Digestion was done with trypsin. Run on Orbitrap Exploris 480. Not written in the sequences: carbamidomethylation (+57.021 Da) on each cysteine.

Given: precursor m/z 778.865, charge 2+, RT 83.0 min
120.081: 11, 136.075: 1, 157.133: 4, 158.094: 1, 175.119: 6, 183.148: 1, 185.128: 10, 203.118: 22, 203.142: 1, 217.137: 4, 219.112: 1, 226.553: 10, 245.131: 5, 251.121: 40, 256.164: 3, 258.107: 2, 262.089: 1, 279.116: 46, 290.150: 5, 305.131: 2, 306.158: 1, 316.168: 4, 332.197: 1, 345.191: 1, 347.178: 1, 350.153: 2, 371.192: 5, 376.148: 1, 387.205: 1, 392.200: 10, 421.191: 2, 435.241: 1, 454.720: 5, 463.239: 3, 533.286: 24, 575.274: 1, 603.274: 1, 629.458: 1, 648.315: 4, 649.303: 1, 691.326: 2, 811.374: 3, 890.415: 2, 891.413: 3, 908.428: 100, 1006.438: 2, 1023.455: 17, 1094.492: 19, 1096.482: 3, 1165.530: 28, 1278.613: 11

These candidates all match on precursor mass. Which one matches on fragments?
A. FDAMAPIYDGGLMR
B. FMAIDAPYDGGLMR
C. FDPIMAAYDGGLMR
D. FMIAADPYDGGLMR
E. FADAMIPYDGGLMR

Selected: D, FMIAADPYDGGLMR.

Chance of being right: 0.99
Fragment ions:
  175.119 y1
  306.158 y2
  533.286 y5
  648.315 y6
  811.374 y7
  908.428 y8
  454.720 y8^2+
  1023.455 y9
  1094.492 y10
  1165.530 y11
  1278.613 y12
  279.116 b2
  392.200 b3
  463.239 b4
  649.303 b6
  158.094 y1-17
  890.415 y8-18
  891.413 b8-18
  1006.438 b9-18
  251.121 a2
  435.241 a4
  157.133 IA-28 internal
  185.128 IA internal
  217.137 MI-28 internal
  245.131 MI internal
  256.164 IAA internal
  258.107 AAD internal
  316.168 MIA internal
  371.192 IAAD internal
  376.148 DPY internal
  387.205 MIAA internal
  603.274 PYDGGL internal
  120.081 immonium F
  136.075 immonium Y